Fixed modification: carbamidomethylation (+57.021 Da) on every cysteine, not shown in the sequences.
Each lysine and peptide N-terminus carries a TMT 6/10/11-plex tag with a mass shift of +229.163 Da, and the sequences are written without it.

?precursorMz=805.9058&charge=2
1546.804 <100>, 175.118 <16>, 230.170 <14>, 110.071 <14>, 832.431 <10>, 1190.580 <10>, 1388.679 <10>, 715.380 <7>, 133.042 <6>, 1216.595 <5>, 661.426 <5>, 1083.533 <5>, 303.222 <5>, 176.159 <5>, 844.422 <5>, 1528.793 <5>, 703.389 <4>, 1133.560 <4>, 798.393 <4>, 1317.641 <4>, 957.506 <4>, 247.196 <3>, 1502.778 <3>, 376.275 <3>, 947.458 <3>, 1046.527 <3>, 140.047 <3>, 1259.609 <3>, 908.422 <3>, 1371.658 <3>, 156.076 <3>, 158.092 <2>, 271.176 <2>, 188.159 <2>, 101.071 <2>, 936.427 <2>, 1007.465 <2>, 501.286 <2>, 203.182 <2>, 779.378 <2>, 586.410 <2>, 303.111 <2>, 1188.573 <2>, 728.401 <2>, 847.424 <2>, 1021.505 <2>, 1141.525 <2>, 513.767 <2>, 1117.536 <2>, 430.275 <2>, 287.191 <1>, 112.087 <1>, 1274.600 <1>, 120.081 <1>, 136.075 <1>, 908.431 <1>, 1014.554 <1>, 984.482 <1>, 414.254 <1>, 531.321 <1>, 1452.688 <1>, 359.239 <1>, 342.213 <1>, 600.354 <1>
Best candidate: TM(ox)SVDELCAAIR - very strong, 99%
Error: -2.2 ppm | Intensity explained: 35% | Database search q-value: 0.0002 | Protein match: RNA-binding protein RO60 (NEMVEDRAFT_v1g199545, A7RN19) | Position in protein: 236-247
Annotation: 175.118 [y1] | 359.239 [y3] | 430.275 [y4] | 703.389 [y6] | 832.431 [y7] | 947.458 [y8] | 1046.527 [y9] | 1133.560 [y10] | 779.378 [b5] | 908.422 [b6] | 1021.505 [b7] | 158.092 [y1-NH3] | 271.176 [y2-NH3] | 342.213 [y3-NH3] | 1216.595 [y11-CH4SO] | 414.254 [b2-CH4SO] | 501.286 [b3-CH4SO] | 600.354 [b4-CH4SO] | 715.380 [b5-CH4SO] | 844.422 [b6-CH4SO] | 957.506 [b7-CH4SO] | 1117.536 [b8-CH4SO] | 1188.573 [b9-CH4SO] | 1259.609 [b10-CH4SO] | 303.222 [a1] | 112.087 [Imm-R-NH3] | 133.042 [Imm-C(cam)] | 230.170 [tag ion]

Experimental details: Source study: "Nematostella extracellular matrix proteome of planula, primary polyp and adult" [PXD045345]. Sample organism: Nematostella vectensis. Recorded for this sample: material: decellularized mesoglea (extracellular matrix). Proteins were digested with trypsin. The instrument used was Q Exactive.